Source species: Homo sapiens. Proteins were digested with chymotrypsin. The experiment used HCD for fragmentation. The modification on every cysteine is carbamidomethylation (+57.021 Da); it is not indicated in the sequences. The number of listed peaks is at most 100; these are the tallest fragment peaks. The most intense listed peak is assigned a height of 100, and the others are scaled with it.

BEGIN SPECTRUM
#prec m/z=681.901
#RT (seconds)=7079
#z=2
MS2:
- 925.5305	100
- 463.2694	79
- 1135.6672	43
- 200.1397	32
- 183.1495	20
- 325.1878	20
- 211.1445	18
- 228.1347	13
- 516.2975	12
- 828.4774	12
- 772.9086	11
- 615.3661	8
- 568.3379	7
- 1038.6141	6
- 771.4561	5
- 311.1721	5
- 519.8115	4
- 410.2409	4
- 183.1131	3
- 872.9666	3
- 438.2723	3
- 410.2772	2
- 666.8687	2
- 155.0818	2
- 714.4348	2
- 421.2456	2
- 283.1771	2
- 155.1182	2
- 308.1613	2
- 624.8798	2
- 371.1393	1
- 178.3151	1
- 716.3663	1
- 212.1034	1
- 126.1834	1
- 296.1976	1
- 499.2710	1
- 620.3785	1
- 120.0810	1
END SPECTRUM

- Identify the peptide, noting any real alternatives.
  NLPLPGGVVPRML
Assignment confidence: very high
Next best: -

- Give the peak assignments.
  516.30 -> y4; 615.37 -> y5; 714.43 -> y6; 771.46 -> y7; 828.48 -> y8; 925.53 -> y9; 463.27 -> y9 2+; 1038.61 -> y10; 519.81 -> y10 2+; 1135.67 -> y11; 568.34 -> y11 2+; 624.88 -> y12 2+; 228.13 -> b2; 325.19 -> b3; 438.27 -> b4; 499.27 -> y4-NH3; 308.16 -> b3-NH3; 421.25 -> b4-NH3; 200.14 -> a2; 410.28 -> a4; 155.08 -> internal PG; 183.15 -> internal LP-CO; 211.14 -> internal LP; 212.10 -> internal PGG; 296.20 -> internal VVP; 311.17 -> internal PGGV; 410.24 -> internal PGGVV

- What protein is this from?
  Galectin-3 (LGALS3, P17931), residues 119 to 131.